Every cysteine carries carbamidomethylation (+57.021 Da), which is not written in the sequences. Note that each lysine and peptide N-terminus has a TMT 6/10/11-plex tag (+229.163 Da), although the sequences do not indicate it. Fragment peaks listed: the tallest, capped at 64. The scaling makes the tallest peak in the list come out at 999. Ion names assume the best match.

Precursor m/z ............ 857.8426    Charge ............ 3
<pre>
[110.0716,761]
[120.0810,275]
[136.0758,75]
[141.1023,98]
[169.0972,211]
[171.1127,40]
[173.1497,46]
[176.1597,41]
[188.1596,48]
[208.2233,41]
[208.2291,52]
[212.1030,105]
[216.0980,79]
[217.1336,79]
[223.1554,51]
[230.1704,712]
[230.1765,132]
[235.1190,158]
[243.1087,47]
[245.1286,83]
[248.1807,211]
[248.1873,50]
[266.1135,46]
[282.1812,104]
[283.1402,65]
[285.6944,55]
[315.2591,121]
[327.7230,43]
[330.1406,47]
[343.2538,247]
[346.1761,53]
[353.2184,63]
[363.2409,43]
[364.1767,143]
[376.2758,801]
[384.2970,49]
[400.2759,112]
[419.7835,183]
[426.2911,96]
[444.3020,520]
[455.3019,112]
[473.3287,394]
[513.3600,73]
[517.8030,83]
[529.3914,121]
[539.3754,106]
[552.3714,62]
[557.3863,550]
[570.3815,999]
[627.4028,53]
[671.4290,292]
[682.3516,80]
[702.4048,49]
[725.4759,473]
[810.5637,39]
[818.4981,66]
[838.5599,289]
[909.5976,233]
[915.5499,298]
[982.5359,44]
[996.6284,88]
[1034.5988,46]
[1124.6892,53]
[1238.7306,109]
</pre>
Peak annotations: y1 (376.2758); y2 (473.3287); y3 (570.3815); y3(2+) (285.6944); y4 (671.4290); y5 (818.4981); y6 (915.5499); b1 (343.2538); b2 (444.3020); b3 (557.3863); b5 (725.4759); b6 (838.5599); b7 (909.5976); b8 (996.6284); b9 (1124.6892); b10 (1238.7306); y3-18 (552.3714); y7-18 (1034.5988); y7-18(2+) (517.8030); b2-18 (426.2911); b3-18 (539.3754); a1 (315.2591); a3 (529.3914); a6 (810.5637); int PA-28 (141.1023); int PA (169.0972); int NP (212.1030); int SQ (216.0980); int PF-28 (217.1336); int HP (235.1190); int QN (243.1087); int PF (245.1286); int IPA (282.1812); int NPA (283.1402); int SQN (330.1406); int PFT (346.1761); int PALA (353.2184); immonium H (110.0716); immonium F (120.0810); tag ion (230.1704)
Call: ITIPALASQNPAIHPFTPPK 99%
Modifications: only the fixed ones; Formula: C115[13C]8H197N27[15N]2O30; Theoretical neutral mass: 2570.4990 Da; Precursor error: +2.7 ppm; Share of listed intensity explained: 83%; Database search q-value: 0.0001; Source protein: APOBEC1 complementation factor (A1CF, Q9NQ94); Neutral mass: 2570.506 Da

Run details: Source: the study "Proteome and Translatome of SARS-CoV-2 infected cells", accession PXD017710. Organism of origin: Homo sapiens. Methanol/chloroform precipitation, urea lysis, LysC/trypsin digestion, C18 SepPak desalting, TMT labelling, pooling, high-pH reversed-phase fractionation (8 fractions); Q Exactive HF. Sample conditions: run type: fraction series; material: cells; fraction: 8. enzyme=trypsin. These are HCD spectra acquired on Q Exactive HF.